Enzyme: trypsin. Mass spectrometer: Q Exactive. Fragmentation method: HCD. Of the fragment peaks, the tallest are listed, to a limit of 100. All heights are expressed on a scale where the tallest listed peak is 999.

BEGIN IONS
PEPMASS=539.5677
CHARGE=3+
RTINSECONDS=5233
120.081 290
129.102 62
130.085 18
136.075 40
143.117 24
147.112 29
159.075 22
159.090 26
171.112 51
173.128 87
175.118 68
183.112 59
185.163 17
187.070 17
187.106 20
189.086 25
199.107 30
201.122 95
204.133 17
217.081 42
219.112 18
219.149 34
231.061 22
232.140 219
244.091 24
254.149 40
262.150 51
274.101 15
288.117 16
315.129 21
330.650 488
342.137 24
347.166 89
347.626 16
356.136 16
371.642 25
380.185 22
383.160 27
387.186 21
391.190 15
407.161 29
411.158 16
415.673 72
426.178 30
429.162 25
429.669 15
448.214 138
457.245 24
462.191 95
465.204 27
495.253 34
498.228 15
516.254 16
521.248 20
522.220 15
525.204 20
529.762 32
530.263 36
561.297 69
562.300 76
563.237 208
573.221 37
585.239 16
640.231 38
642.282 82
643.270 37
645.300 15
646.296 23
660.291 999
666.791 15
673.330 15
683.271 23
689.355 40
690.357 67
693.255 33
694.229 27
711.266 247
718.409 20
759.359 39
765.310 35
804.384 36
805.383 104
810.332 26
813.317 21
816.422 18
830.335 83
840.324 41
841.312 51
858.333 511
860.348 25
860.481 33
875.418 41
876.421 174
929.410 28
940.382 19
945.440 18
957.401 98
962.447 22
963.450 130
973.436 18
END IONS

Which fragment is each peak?
- y1+ +R, 175.118
- y2+ +G, 232.140
- y3+ +D, 347.166
- y4+ +D, 462.191
- y5+ +T, 563.237
- y6+ +P, 660.291
- y6++, 330.650
- y7+ +V, 759.359
- y7++, 380.185
- b3+ +GSE, 274.101
- b4+ +H, 411.158
- b5+ +N, 525.204
- b6+ +D, 640.231
- b7+ +A, 711.266
- b7++, 356.136
- b8+ +F, 858.333
- b8++, 429.669
- b9+ +V, 957.401
- y6-H2O+, 642.282
- y6-NH3+, 643.270
- b7-H2O+, 693.255
- b7-NH3++, 347.626
- b8-H2O+, 840.324
- b8-NH3+, 841.312
- b9-NH3+, 940.382
- a7+, 683.271
- a8+, 830.335
- a9+, 929.410
- int(DA-CO), 159.075
- int(PT-CO), 171.112
- int(DA), 187.070
- int(SE-CO), 189.086
- int(PT), 199.107
- int(SE), 217.081
- int(AF), 219.112
- int(DD), 231.061
- int(PTDD), 429.162
- F immonium, 120.081

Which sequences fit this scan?
GSEHNDAFVPTDDGR (confidence 99%)
Probable co-eluting peptide: LSADQIGESR (2+), giving b2+ 201.122, y2+ 262.150, b4+ 387.186, y3+ 391.190, y4+ 448.214, y5+ 561.297, y6+ 689.355, y7+ 804.384, y8+ 875.418, y9+ 962.447